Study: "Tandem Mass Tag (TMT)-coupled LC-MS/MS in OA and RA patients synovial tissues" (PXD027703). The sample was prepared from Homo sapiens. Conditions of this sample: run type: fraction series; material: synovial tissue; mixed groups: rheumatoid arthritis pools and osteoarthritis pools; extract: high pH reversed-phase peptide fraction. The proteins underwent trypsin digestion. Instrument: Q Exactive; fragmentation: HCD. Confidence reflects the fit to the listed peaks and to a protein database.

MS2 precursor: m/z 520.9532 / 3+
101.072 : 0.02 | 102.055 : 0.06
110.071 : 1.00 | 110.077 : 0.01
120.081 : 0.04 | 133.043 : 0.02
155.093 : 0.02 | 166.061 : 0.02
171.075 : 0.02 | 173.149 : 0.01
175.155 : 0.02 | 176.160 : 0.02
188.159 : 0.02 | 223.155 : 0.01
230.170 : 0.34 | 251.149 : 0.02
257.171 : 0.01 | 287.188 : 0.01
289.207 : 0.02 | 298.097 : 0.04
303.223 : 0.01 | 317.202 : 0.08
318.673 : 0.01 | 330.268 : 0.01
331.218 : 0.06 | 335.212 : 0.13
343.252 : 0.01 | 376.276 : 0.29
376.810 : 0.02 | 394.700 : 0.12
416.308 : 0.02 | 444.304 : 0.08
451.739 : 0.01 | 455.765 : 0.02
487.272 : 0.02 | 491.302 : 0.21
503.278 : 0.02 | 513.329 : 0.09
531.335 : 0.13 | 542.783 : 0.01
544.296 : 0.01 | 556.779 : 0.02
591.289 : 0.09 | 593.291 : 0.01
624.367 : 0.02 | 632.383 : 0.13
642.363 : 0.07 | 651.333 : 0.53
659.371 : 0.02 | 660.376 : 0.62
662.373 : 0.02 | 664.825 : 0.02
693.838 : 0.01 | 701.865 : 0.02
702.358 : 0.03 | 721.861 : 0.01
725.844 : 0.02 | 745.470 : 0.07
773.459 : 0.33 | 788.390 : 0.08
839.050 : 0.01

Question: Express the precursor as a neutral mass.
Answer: 1559.838 Da, from (m/z − 1.00728) × 3.

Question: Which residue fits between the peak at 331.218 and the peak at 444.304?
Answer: Gap of 113.086 observed, consistent with residue mass 113.084 for leucine or isoleucine (L/I).

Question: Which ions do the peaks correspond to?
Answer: 376.276 is y1 +K(+229.16) | 491.302 is y2 +D | 651.333 is y3 +C(+57.02) | 788.390 is y4 +H | 394.700 is y4²⁺ | 331.218 is b1 +(+229.16)-T | 444.304 is b2 +L | 531.335 is b3 +S | 660.376 is b4 +E | 773.459 is b5 +L | 455.765 is b6²⁺ +H | 593.291 is b8²⁺ +C(+57.02)D | 513.329 is b3-H2O | 642.363 is b4-H2O | 303.223 is a1 | 416.308 is a2 | 632.383 is a4 | 745.470 is a5 | 223.155 is int(LH-CO) | 251.149 is int(LH) | 298.097 is int(HC(+57.02)) | 102.055 is immonium E | 110.071 is immonium H | 133.043 is immonium C(cam) | 230.170 is intact tag

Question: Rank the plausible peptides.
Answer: (+229.16)-TLSELHC(+57.02)DK(+229.16)
Est. probability: 99%

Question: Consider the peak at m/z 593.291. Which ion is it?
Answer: m/z 593.291 is assigned as b8²⁺, that is, the first 8 residues (TLSELHCD), charge 2+.

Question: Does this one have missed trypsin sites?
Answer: None.

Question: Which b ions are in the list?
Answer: b1, b2, b3, b4, b5, b6 and b8.